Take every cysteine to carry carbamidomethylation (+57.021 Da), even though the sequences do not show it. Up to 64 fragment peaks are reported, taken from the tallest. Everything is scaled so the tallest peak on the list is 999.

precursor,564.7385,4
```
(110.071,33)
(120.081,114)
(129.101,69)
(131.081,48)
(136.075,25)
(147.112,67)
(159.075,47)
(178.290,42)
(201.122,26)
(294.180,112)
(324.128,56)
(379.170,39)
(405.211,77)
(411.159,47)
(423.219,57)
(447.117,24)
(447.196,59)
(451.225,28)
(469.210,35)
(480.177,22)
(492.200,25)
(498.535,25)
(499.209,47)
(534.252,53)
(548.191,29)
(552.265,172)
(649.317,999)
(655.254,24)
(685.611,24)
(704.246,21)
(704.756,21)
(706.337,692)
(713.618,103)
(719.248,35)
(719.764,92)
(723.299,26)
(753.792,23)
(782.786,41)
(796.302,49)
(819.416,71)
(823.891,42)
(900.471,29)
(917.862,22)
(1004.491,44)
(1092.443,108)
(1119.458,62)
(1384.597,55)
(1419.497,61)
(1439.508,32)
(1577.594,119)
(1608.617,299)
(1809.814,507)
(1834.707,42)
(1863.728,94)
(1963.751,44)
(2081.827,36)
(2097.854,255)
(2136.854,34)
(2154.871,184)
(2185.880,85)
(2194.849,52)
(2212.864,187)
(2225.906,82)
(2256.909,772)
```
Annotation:
  147.112 y1
  294.180 y2
  423.219 y3
  552.265 y4
  649.317 y5
  706.337 y6
  819.416 y7
  1004.491 y10
  655.254 y12^2
  2097.854 y18
  159.075 b2
  719.248 b13^2
  129.101 y1-18
  405.211 y3-18
  534.252 y4-18
  1419.497 b13-18
  131.081 a2
  110.071 imm H
  120.081 imm F
Assignment: ASFNHFDKDHGGALGPEEFK with an iron(III) ion in place of three protons (+52.911 Da); the site is not settled [high]
Protein: Alpha-actinin-4 (Actn4, P57780)
Residues: 773-792
Precursor neutral mass: 2254.925 Da

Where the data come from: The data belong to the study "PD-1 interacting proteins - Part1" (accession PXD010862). Origin (species): Mus musculus. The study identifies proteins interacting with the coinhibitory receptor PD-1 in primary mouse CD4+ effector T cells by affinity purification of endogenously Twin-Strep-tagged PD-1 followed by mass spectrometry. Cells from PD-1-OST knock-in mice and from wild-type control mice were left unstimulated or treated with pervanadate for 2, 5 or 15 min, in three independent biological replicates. Conditions of this sample: material: CD4+ effector T cells; extract: Strep-Tactin affinity purification of PD-1 complexes. Proteins were cut into peptides with trypsin. Run on Orbitrap Fusion Lumos. These are deconvoluted peaks, so an ion of higher charge, the precursor included, can appear at its 1+ m/z.